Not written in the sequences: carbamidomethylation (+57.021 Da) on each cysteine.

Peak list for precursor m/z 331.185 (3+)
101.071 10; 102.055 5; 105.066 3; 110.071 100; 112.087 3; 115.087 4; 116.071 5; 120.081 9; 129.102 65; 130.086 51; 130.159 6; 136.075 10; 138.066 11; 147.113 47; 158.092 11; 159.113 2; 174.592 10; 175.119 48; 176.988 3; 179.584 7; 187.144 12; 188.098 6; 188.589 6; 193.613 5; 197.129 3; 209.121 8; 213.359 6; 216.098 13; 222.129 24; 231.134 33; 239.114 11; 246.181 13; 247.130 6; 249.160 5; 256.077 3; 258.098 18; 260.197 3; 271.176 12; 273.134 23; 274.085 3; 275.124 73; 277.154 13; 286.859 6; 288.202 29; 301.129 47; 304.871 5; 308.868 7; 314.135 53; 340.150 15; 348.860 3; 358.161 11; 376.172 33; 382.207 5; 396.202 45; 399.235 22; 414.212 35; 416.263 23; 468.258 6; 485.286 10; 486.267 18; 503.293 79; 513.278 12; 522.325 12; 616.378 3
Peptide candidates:
  HHTLSQLR (0.99)
Calculated monoisotopic mass: 990.5359 Da
Bonds covered: 6 of 7
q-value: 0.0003
Observed mass: 990.533 Da
What each peak is: 110.071 = immonium H | 503.293 = y4 | 275.124 = b2 | 175.119 = y1 | 376.172 = b3 | 288.202 = y2 | 416.263 = y3 | 399.235 = y3-NH3 | 486.267 = y4-NH3 | 216.098 = internal SQ | 271.176 = y2-NH3 | 138.066 = b2²⁺ | 158.092 = y1-NH3 | 239.114 = internal HT | 358.161 = b3-H2O | 101.071 = immonium Q | 485.286 = y4-H2O | 179.584 = b3-H2O²⁺ | 188.589 = b3²⁺ | 247.130 = a2 | 616.378 = y5 | 112.087 = immonium R-NH3

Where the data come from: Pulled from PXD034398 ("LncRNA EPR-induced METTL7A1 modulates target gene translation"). The sample was sourced from Mus musculus. Proteolysis was carried out with trypsin. Data were collected on Q Exactive.